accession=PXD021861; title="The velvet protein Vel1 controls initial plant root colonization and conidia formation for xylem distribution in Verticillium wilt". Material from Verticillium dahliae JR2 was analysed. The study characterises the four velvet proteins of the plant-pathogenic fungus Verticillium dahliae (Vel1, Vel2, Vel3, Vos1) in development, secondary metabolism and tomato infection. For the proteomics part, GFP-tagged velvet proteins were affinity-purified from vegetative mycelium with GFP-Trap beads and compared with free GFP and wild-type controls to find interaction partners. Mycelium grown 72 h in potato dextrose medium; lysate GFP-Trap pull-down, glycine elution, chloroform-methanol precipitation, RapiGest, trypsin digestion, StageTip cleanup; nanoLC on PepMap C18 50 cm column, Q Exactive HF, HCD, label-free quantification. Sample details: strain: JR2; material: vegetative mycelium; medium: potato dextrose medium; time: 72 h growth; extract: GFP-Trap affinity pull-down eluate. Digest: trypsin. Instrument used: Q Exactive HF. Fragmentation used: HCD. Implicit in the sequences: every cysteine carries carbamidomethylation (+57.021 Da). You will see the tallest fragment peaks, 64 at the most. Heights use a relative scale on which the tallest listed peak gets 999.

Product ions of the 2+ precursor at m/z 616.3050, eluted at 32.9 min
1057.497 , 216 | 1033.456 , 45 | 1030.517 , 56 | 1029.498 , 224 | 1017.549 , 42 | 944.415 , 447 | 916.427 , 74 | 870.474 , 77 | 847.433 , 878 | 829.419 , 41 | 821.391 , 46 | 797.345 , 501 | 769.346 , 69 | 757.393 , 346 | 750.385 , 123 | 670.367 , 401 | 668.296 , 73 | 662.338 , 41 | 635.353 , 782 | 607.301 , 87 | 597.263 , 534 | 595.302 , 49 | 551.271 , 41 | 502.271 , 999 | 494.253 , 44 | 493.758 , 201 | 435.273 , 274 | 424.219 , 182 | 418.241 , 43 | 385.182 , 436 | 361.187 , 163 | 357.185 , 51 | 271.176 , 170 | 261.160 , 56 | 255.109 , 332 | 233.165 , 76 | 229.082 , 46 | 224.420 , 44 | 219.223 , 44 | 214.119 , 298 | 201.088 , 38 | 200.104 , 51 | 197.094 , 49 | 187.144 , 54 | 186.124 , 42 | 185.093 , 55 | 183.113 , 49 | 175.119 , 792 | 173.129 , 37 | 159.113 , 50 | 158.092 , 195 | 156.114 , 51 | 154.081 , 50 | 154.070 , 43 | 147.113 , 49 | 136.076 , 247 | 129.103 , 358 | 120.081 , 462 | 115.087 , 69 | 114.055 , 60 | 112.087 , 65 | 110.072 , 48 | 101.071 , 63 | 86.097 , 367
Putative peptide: [Acetyl]-ADRPDAEFLR, 90%
Formula: C53H82N16O18 | Calculated mass: 1230.5993 Da | Intensity explained: 71% | Bond coverage: 9 of 9 | Source protein: CMP/dCMP-type deaminase domain-containing protein (BJF96_g6986, A0A2J8FAU8) | Protein positions: 2-11 | Order not fixed by the main ion series: none
Assigned peaks: y1 +R 175.119, y3 +FL 435.273, y5 +AE 635.353, y6 +D 750.385, y7 +P 847.433, y7++ 424.219, y8++ +R 502.271, b1 +[Acetyl]-A 114.055, b2 +D 229.082, b3 +R 385.182, b5 +PD 597.263, b6 +A 668.296, b7 +E 797.345, b8 +F 944.415, b9 +L 1057.497, y1-NH3 158.092, y2-NH3 271.176, y3-NH3 418.241, y7-H2O 829.419, y8-NH3++ 493.758, y9-NH3++ 551.271, a2 201.088, a3 357.185, a7 769.346, a9 1029.498, parent-H2O++ 607.301, internal-FL-CO 233.165, internal-FL 261.160, imm(L/I) 86.097, imm(R-NH3) 112.087, imm(F) 120.081